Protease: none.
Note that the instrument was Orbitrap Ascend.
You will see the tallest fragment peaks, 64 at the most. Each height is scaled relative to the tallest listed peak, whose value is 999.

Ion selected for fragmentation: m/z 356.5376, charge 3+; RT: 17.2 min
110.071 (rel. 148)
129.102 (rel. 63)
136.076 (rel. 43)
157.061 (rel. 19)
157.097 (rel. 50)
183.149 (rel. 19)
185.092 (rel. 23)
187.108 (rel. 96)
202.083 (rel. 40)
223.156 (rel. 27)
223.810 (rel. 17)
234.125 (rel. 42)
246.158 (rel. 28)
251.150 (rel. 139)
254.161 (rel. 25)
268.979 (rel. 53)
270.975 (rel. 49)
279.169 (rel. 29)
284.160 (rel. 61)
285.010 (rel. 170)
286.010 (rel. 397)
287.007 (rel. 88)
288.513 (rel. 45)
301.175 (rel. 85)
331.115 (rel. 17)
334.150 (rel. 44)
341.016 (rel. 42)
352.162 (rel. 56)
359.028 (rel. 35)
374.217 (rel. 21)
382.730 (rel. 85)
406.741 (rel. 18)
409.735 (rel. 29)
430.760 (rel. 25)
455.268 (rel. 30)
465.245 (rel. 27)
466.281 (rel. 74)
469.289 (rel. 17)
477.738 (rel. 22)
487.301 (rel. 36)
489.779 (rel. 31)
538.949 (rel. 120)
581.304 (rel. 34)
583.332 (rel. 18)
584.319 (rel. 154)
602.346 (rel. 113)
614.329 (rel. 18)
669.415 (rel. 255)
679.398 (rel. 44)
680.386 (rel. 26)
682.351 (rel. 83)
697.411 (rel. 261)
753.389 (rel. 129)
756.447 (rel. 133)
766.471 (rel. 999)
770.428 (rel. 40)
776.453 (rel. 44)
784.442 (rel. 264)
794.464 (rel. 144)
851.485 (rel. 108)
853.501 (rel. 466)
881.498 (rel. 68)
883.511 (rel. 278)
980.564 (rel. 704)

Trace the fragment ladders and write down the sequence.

For the precursor at m/z 356.5376 in charge state 3+, the neutral mass is 1066.591 Da.

Start at 19.018 (water plus a proton) and follow the y series from the C-terminus:
y2 187.108: +168.090 = a gap that may be A + P (this step gives no order)
y3 284.160: +97.052 = P
y? 614.329: +330.169 = a gap, left open
y? 770.428: +156.099 = R
y? 883.511: +113.083 = L/I
y? 980.564: +97.053 = P
Step from the final y ion to the whole peptide (MH+): 87.03 = S

With a proton (1.007) as the starting point, the b ladder from the N-terminus reads:
b2 185.092: +184.085 = a gap that may be P + S (this step gives no order)
b? 697.411: +512.319 = a gap, left open
b? 784.442: +87.031 = S
b? 881.498: +97.056 = P
MH+ less water exceeds the last b ion by 168.09, corresponding to a gap that may be A + P (this step gives no order)

b 697.411 plus y 614.329 differs from the neutral mass plus two protons by 243.13 = a gap that may be D + K, or R + S (this step gives no order)

From these steps alone: SPLR[243.13]SP[168.090]. Read L as L or I.

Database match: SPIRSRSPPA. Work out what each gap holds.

The gap of 243.13 is SR, calculated 243.133.
The gap of 168.090 is PA, calculated 168.090.
The whole peptide comes to 1066.588 Da, against 1066.591 measured.

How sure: 99%
Assigned peaks: 157.097 -> a(2), 185.092 -> b(2), 187.108 -> y(2), 284.160 -> y(3), 489.779 -> b(9)²⁺, 614.329 -> y(6), 669.415 -> a(6), 679.398 -> b(6)-H2O, 680.386 -> b(6)-NH3, 697.411 -> b(6), 756.447 -> a(7), 770.428 -> y(7), 784.442 -> b(7), 853.501 -> a(8), 881.498 -> b(8), 883.511 -> y(8), 980.564 -> y(9)
Probable second peptide in the scan: ISNATDRKY, 3+, precursor 356.52. Ions: 466.281 -> y(3), 581.304 -> y(4), 682.351 -> y(5), 753.389 -> y(6)